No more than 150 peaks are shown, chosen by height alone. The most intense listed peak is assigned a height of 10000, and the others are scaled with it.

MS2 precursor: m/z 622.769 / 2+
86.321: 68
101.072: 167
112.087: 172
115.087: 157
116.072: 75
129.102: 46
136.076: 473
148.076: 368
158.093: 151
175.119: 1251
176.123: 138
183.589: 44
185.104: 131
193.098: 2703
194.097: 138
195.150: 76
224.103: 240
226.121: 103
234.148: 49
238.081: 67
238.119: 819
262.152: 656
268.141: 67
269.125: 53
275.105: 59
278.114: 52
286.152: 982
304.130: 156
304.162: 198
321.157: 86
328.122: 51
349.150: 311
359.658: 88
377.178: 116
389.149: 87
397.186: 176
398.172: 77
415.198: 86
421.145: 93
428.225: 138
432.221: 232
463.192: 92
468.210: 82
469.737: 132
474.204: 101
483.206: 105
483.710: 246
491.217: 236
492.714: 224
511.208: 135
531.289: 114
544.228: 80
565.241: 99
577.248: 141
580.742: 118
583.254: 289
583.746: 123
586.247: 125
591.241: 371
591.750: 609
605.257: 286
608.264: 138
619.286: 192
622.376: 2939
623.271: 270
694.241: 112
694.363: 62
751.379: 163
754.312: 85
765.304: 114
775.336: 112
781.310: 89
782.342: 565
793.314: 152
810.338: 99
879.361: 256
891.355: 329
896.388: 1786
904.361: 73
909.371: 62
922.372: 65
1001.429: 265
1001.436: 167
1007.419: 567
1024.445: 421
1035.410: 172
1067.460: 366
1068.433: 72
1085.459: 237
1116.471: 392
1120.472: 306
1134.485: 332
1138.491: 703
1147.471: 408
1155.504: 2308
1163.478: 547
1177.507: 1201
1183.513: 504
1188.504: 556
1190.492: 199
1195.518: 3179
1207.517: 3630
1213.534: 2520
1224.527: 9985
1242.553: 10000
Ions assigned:
101.072: imm(Q)
112.087: imm(R-NH3)
136.076: imm(Y)
158.093: y1-NH3+
175.119: y1+
176.123: y1+ isotope
193.098: a1+
262.152: y2+
321.157: a2+
349.150: b2+
377.178: y3+
463.192: b3+
491.217: y4+
619.286: y5+
754.312: b5+
782.342: y6+
879.361: y7-NH3+
896.388: y7+
1007.419: y8-NH3+
1024.445: y8+
ID: [Carbamidomethyl]-YQNYQNDSR
Estimated probability: 75%
Other possibilities: something unlisted [25%]
Measured neutral mass: 1243.523 Da

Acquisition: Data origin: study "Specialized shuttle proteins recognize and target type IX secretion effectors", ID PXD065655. Species sampled: Flavobacterium johnsoniae. Sample conditions: strain: CJ1827 (streptomycin-resistant derivative of ATCC 17061); material: cell lysate; medium: Casitone Yeast Extract (CYE); extract: anti-GFP co-immunoprecipitation after DSSO cross-linking. The digesting enzyme was trypsin. Instrument for these spectra: Q Exactive Plus. Fragment peaks have been charge-reduced to 1+ wherever their charge could be determined.